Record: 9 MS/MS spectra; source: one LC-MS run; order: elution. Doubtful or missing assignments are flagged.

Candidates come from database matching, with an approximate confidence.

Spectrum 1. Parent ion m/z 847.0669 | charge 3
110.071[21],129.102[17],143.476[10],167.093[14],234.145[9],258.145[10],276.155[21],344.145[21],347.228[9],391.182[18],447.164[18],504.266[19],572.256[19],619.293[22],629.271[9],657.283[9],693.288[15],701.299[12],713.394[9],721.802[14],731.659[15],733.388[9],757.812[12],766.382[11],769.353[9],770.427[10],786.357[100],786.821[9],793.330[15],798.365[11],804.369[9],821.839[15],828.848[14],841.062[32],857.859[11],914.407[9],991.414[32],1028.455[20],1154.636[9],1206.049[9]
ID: not identified

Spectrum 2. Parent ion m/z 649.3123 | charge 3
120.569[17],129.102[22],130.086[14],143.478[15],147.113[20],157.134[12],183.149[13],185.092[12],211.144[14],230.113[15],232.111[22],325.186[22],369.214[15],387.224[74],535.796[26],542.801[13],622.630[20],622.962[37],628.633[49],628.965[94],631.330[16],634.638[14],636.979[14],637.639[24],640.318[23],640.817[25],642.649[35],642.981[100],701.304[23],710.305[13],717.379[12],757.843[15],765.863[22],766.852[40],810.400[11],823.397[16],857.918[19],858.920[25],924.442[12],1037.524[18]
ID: QTAIIENNPSHLEQAEK, carrying an aluminium ion in place of three protons (+23.958 Da) at an undetermined site (0.40)
Ions assigned:
y13++ 766.85
y15++ 858.92
y12-H2O++ 701.30
y1-H2O+ 129.10
y1+ 147.11
y14++ 823.40
y13-H2O++ 757.84
b2+ 230.11
y1-NH3+ 130.09
y12++ 710.31

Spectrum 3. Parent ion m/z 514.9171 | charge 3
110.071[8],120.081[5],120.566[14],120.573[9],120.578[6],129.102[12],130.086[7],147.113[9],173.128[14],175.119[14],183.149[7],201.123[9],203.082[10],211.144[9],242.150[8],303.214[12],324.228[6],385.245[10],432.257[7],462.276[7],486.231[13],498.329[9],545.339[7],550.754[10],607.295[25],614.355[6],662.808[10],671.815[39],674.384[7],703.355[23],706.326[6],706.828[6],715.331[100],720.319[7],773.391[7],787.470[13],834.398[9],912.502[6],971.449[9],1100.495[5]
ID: not identified

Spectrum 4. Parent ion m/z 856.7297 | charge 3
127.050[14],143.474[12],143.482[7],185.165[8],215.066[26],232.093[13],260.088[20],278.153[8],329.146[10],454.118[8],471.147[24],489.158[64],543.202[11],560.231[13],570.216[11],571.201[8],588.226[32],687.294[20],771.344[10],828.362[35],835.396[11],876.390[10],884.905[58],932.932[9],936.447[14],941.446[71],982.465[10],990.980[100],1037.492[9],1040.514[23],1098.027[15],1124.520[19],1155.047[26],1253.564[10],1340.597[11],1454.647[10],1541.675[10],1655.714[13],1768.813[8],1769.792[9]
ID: D(cam)SNDVVILNSNSESTTGEENKMK (0.60); alternatively (cam)-DSNDVVILNSNSESTTGEENKMK (0.10)
Localization is not certain.
Ions assigned (top candidate):
y18++ 990.98
y17++ 941.45
b4+ 489.16
y16++ 884.91
y15++ 828.36
b5+ 588.23
y21++ 1155.05
b4-H2O+ 471.15
y19++ 1040.51
b2+ 260.09
b6+ 687.29
y10+ 1124.52
y20++ 1098.03
y8+ 936.45
a5+ 560.23
y15+ 1655.71
a2+ 232.09
y7+ 835.40
y12+ 1340.60
b5-H2O+ 570.22
y14+ 1541.68
y14++ 771.34
y11+ 1253.56
y18-NH3++ 982.47
y16-NH3++ 876.39
y13+ 1454.65
int(NDV) 329.15
y9+ 1037.49
y17-NH3++ 932.93
b5-NH3+ 571.20
y16+ 1768.81
y2+ 278.15

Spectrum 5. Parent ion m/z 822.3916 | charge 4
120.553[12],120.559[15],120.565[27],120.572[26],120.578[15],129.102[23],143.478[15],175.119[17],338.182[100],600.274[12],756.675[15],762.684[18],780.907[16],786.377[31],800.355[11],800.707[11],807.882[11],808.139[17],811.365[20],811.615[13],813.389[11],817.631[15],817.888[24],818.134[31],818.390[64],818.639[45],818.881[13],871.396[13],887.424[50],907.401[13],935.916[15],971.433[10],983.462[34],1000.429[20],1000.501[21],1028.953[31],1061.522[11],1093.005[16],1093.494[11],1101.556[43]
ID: AADDRNETGRPATPTMEADK(cm)TLTSVFDYR (0.40)
Ions assigned:
y2+ 338.18
parent-NH3++++ M+1 818.39
y7+ 887.42
parent-NH3++++ M+2 818.64
y9+ 1101.56
y6+ 786.38
parent-NH3++++ 818.13
parent-H2O++++ 817.89
y8+ 1000.50
b19++ 1000.43
y1+ 175.12
b17++ 907.40
y4+ 600.27
b22+++ 800.71
b20++ 1093.49

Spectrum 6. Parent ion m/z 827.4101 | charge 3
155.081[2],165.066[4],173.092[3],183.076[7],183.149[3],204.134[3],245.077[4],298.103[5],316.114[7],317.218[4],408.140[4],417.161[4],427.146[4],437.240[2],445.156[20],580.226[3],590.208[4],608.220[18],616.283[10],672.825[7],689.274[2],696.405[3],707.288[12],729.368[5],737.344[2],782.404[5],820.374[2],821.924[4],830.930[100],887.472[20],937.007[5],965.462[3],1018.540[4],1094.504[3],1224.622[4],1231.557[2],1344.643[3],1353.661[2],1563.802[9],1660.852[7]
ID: (ac)-ASDEYVLPPLEANDLDEHLIGK (0.85)
Share of listed intensity explained: 86%
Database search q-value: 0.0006
Protein: Condensin complex subunit dpy-26 (dpy-26, G5EGE9)
Protein's organism: Caenorhabditis elegans
Ions assigned:
y15++ 830.93
y16++ 887.47
b4+ 445.16
b5+ 608.22
b6+ 707.29
y14+ 1563.80
b2-H2O+ 183.08
b3+ 316.11
y15+ 1660.85
y17++ 937.01
y14++ 782.40
b3-H2O+ 298.10
int(DE) 245.08
b5-H2O+ 590.21
int(DEY) 408.14
y3+ 317.22
b4-H2O+ 427.15
y18++ 1018.54
y11+ 1224.62
a4+ 417.16
y15-H2O++ 821.92
y2+ 204.13
a2+ 173.09
y6+ 696.41
a5+ 580.23
b6-H2O+ 689.27
y12+ 1353.66
b7+ 820.37
int(PPLE) 437.24

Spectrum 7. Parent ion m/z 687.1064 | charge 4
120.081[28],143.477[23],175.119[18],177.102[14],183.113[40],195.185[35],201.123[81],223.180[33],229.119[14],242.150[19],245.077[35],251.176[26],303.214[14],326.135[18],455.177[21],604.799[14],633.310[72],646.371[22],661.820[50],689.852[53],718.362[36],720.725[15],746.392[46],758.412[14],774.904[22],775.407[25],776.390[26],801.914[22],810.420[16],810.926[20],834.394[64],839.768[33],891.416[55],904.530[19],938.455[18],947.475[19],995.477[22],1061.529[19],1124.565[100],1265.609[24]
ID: not identified

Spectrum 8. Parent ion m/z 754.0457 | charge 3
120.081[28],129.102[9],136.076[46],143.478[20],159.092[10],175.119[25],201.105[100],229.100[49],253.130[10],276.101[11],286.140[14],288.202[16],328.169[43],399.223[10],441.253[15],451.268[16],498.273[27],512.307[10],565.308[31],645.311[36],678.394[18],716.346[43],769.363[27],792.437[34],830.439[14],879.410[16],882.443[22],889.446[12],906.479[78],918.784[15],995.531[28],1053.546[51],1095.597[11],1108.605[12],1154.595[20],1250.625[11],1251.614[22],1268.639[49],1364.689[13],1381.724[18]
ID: (+26)-AMVIGM(ox)AYLNTFNNLNYLR (0.90)
Share of listed intensity explained: 80%
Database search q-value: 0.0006
Protein: Chromosome condensation protein dpy-27 (dpy-27, P48996)
Protein's organism: Caenorhabditis elegans
Ions assigned:
a2+ 201.11
y7+ 906.48
y8+ 1053.55
y10+ 1268.64
b2+ 229.10
imm(Y) 136.08
b7+ 716.35
b3+ 328.17
b6+ 645.31
y6+ 792.44
y4+ 565.31
imm(F) 120.08
b5+ 498.27
y1+ 175.12
y10-NH3+ 1251.61
y9+ 1154.60
y11+ 1381.72
y5+ 678.39
y2+ 288.20
b8+ 879.41
y3+ 451.27
b4+ 441.25
y11-NH3+ 1364.69
y7-NH3+ 889.45
y10-H2O+ 1250.63
int(GM(ox)A) 276.10

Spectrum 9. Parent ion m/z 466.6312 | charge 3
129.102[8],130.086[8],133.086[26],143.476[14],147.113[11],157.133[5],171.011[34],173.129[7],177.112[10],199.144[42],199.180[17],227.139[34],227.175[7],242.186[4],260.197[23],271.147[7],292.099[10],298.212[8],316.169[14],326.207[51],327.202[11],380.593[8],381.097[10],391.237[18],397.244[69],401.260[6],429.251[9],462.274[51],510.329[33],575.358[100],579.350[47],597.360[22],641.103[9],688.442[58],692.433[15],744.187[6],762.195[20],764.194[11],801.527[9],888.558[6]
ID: (+26)-SLVALSLILAMLK (0.90)
Share of listed intensity explained: 77%
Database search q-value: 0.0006
Protein: Mitotic chromosome and X-chromosome-associated protein mix-1 (mix-1, Q09591)
Protein's organism: Caenorhabditis elegans
Ions assigned:
y5+ 575.36
b4+ 397.24
y6+ 688.44
b3+ 326.21
y4+ 462.27
b6-H2O+ 579.35
a2+ 199.14
b2+ 227.14
b5+ 510.33
y2+ 260.20
b6+ 597.36
y3+ 391.24
int(LI-CO) 199.18
b7-H2O+ 692.43
int(LAM) 316.17
y1+ 147.11
y7+ 801.53
int(ILAM) 429.25
a3+ 298.21
y1-H2O+ 129.10
y1-NH3+ 130.09
int(LI) 227.18
y8+ 888.56
y2-H2O+ 242.19

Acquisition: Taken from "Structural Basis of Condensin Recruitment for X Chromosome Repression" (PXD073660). Species: Caenorhabditis elegans. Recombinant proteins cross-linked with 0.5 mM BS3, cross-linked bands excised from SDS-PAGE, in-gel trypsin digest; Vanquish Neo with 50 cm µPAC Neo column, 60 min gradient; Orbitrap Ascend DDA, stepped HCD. Experimental condition: treatment: BS3 cross-linking; dose: 0.5 mM BS3; extract: in-gel trypsin digest of cross-linked bands. Digestion was done with trypsin. Data acquired on Orbitrap Ascend.